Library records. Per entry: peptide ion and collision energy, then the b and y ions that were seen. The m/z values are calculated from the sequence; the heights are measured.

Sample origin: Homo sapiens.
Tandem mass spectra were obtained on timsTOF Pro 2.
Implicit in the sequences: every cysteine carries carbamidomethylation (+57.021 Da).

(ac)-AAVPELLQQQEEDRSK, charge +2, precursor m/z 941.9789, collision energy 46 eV
284.160 50 b3
390.246 60 y3
505.273 55 y4
510.256 100 b5
623.340 72 b6
634.315 7 y5
736.424 62 b7
763.358 33 y6
891.417 14 y7
1019.475 71 y8
1147.534 57 y9
1260.618 45 y10
1599.797 14 y13

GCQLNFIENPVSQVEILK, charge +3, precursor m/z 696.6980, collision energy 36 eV
346.118 29 b3
365.229 34 y6 2+
373.281 9 y3
459.202 16 b4
502.324 42 y4
506.806 100 y9 2+
563.827 23 y10 2+
573.245 20 b5
601.392 22 y5
628.348 28 y11 2+
720.313 30 b6
729.451 16 y6
816.483 67 y7
833.397 20 b7
915.551 13 y8
962.440 23 b8
1012.604 28 y9
1076.483 14 b9
1126.647 12 y10
1255.689 29 y11

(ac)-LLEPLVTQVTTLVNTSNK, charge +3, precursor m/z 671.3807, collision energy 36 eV
348.188 65 y3
438.743 100 y8 2+
449.235 90 y4
563.278 92 y5
662.347 69 y6
775.431 44 y7
807.957 79 y15 2+
876.479 60 y8
977.526 94 y9
1035.609 45 b9
1076.595 46 y10
1204.653 48 y11

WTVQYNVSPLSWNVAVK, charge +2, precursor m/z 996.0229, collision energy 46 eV
678.325 66 b5
792.367 100 b6
891.436 51 b7
1013.578 73 y9
1100.610 36 y10
1199.678 34 y11
1476.785 34 y13
1604.843 59 y14

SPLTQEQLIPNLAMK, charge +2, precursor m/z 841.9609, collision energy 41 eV
278.153 27 y2
298.176 30 b3
349.190 45 y3
399.224 60 b4
462.274 26 y4
527.282 33 b5
576.317 26 y5
656.325 37 b6
673.370 100 y6
784.384 30 b7
786.454 26 y7
897.468 32 b8
899.538 25 y8
1010.552 32 b9
1027.597 26 y9
1156.639 20 y10
1221.647 22 b11
1284.698 24 y11
1385.746 7 y12
1405.769 19 b13
1498.830 16 y13

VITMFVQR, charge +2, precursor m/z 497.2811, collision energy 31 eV
213.160 9 b2
303.178 6 y2
314.207 12 b3
402.246 11 y3
445.248 6 b4
549.314 36 y4
592.316 3 b5
680.355 31 y5
781.403 100 y6
894.487 12 y7

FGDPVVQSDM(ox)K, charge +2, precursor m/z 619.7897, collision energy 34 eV
294.148 31 y2
320.124 40 b3
409.175 36 y3
496.207 96 y4
516.245 100 b5
615.314 17 b6
624.266 59 y5
723.334 39 y6
743.372 42 b7
822.403 32 y7
919.455 22 y8
1034.482 58 y9
1091.504 27 y10

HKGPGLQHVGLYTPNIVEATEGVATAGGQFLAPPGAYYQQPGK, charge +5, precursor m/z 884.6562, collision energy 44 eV
266.161 12 b2
301.187 15 y3
428.233 9 b8 2+
429.246 9 y4
477.767 11 b9 2+
506.278 14 b10 2+
554.775 13 y10 2+
557.304 14 y5
562.820 8 b11 2+
590.341 5 b6
603.301 100 y11 2+
638.820 8 y12 2+
644.352 16 b12 2+
694.875 8 b13 2+
695.362 8 y13 2+
718.399 11 b7
720.367 14 y6
800.423 35 b15 2+
856.965 21 b16 2+
883.431 10 y7
906.499 19 b17 2+
954.468 4 y8
954.527 6 b9
971.021 9 b18 2+
1006.539 5 b19 2+
1011.489 9 y9
1011.508 7 y20 2+
1011.548 8 b10
1057.063 9 b20 2+
1089.553 4 y22 2+
1108.542 6 y10
1121.584 7 b21 2+
1124.632 6 b11
1150.095 13 b22 2+
1199.629 19 b23 2+
1205.595 6 y11
1235.148 11 b24 2+
1276.632 9 y12
1285.672 8 b25 2+
1287.696 8 b12
1321.190 7 b26 2+
1349.701 3 b27 2+
1388.743 6 b13
1442.241 6 b29 2+
1536.785 2 y14
1607.836 5 b32 2+

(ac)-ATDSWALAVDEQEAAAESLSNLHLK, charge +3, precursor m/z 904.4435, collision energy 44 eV
260.197 65 y2
330.130 74 b3
397.256 39 y3
417.162 15 b4
603.241 39 b5
674.278 64 b6
711.415 67 y6
787.362 50 b7
820.418 55 y15 2+
824.499 34 y7
858.399 44 b8
877.931 49 y16 2+
911.531 100 y8
927.466 58 y17 2+
962.984 77 y18 2+
1019.526 78 y19 2+
1040.573 66 y9
1055.045 73 y20 2+
1111.611 83 y10
1148.084 52 y21 2+
1182.648 23 y11
1191.600 57 y22 2+
1253.685 27 y12
1299.638 43 y24 2+
1382.727 19 y13
1510.786 34 y14

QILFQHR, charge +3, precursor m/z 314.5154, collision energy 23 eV
294.156 63 y4 2+
312.178 35 y2
350.698 42 y5 2+
384.214 58 b6 2+
440.236 100 y3
587.305 97 y4
700.389 49 y5